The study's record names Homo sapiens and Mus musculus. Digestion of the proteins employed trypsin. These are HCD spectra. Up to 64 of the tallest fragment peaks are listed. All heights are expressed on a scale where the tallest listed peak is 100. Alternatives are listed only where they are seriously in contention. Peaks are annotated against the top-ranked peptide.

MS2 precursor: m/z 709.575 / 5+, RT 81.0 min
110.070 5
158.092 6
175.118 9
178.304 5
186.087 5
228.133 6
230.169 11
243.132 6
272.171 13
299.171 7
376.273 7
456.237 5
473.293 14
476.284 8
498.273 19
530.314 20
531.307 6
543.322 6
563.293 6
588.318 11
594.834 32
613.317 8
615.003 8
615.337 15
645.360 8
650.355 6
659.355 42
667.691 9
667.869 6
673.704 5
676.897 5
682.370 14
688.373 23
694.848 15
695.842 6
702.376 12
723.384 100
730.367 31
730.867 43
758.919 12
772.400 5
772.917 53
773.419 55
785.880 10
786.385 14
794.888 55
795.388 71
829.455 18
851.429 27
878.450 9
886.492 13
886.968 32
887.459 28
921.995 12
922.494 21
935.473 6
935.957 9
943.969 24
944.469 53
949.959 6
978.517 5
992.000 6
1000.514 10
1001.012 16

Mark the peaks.
b(9)^2+	723.384
y(13)^2+ 13C	795.388
b(10)^2+ 13C	773.419
y(13)^2+	794.888
b(10)^2+	772.917
y(16)^2+ 13C	944.469
y(12)^2+ 13C	730.867
b(8)^2+	659.355
b(7)^2+	594.834
y(12)^2+	730.367
y(14)^2+	851.429
y(16)^2+	943.969
b(13)^2+ 13C	922.494
b(6)^2+	530.314
y(8)^2+	498.273
b(11)^2+	829.455
y(17)^2+ 13C	1001.012
y(11)^2+	694.848
b(3)	473.293
y(13)-H2O^2+ 13C	786.385
y(6)	702.376
b(13)^2+	921.995
intact tag	230.169
b(4)	588.318
y(17)^2+	1000.514
y(13)-H2O^2+	785.880
y(1)	175.118
y(10)^2+	613.317
y(4)	476.284
int LNA	299.171
y(1)-NH3	158.092
y(17)-NH3^2+	992.000
b(8)-H2O^2+	650.355
int IE	243.132
int QV	228.133
int NA	186.087
imm H	110.070
y(8)-NH3	978.517

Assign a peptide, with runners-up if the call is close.
[TMT6plex]-VSGDK[TMT6plex]NEEQVLNAIEAYTEHRPEITSR, almost certain, 99%

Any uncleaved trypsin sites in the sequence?
Uncut after K5; total 1.

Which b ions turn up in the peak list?
b3, b4, b6, b7, b8, b9, b10, b11 and b13.